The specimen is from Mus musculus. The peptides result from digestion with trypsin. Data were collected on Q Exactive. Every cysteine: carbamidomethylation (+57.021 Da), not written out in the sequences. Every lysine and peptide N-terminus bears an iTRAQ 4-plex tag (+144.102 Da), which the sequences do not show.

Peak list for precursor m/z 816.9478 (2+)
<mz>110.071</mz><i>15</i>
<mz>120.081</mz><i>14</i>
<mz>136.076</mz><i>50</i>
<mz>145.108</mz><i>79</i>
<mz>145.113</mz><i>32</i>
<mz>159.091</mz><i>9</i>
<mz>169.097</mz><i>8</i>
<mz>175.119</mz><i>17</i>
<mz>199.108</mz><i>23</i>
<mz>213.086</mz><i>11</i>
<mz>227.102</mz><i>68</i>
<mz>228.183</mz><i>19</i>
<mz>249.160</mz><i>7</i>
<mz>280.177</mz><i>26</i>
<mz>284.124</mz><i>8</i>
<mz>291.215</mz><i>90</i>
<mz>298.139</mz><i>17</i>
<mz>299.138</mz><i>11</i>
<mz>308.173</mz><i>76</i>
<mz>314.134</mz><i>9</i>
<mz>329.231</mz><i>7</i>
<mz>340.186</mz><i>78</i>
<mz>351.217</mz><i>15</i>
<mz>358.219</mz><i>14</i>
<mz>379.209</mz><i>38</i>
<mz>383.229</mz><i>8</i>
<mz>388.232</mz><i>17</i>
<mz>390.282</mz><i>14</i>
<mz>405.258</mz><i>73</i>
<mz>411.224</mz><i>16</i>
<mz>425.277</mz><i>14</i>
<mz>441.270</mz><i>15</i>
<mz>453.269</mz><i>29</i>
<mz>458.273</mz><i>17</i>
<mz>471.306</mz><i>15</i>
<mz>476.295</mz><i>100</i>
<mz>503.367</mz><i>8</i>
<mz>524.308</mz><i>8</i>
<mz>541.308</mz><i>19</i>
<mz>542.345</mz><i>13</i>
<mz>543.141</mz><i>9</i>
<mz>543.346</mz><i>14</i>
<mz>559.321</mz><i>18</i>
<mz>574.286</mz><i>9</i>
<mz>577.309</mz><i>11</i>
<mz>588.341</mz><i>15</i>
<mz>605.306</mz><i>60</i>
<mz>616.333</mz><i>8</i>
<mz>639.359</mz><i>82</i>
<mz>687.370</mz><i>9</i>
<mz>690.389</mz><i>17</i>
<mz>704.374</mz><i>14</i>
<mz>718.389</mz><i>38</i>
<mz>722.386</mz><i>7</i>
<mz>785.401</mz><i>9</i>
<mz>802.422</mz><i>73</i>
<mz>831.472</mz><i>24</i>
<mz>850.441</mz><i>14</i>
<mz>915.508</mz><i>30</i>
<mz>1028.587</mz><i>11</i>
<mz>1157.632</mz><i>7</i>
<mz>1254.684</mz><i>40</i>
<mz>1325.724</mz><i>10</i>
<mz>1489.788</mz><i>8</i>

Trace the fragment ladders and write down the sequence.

The 2+ precursor at m/z 816.9478 corresponds to a neutral mass of 1631.881 Da.

y ions: C-terminus first, starting mass water plus a proton (19.018):
y1 291.215: +272.197 = K(+144.10)
y2 405.258: +114.043 = N
y3 476.295: +71.037 = A
y4 639.359: +163.064 = Y
y5 802.422: +163.063 = Y
y6 915.508: +113.086 = L/I
y7 1028.587: +113.079 = L/I
y8 1157.632: +129.045 = E
y9 1254.684: +97.052 = P
y10 1325.724: +71.040 = A
Subtract the last y ion from the whole peptide (MH+): 307.16 = Y with the terminal +144.10

The b ladder begins at 1.007 (a proton) and is read from the N-terminus:
b1 308.173: +307.166 = Y with the terminal +144.10
b2 379.209: +71.036 = A
b4 605.306: +226.097 = perhaps E + P (order unknown)
b5 718.389: +113.083 = L/I
b6 831.472: +113.083 = L/I

The spectrum is assigned to YAPELLYYANK, calculated mass 1631.880 Da. Caveat: nothing in these steps tells L from I.

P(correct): 99%
Fragment ions: 136.076 is Y immonium, 145.108 is intact tag, 169.097 is int(AP), 199.108 is int(PE-CO), 227.102 is int(PE), 280.177 is a1, 291.215 is y1, 298.139 is int(APE), 308.173 is b1, 340.186 is int(PEL), 351.217 is a2, 379.209 is b2, 388.232 is y2-NH3, 405.258 is y2, 411.224 is int(APEL), 453.269 is int(PELL), 476.295 is y3, 577.309 is a4, 605.306 is b4, 616.333 is int(PELLY), 639.359 is y4, 718.389 is b5, 785.401 is y5-NH3, 802.422 is y5, 831.472 is b6, 915.508 is y6, 1028.587 is y7, 1157.632 is y8, 1254.684 is y9, 1325.724 is y10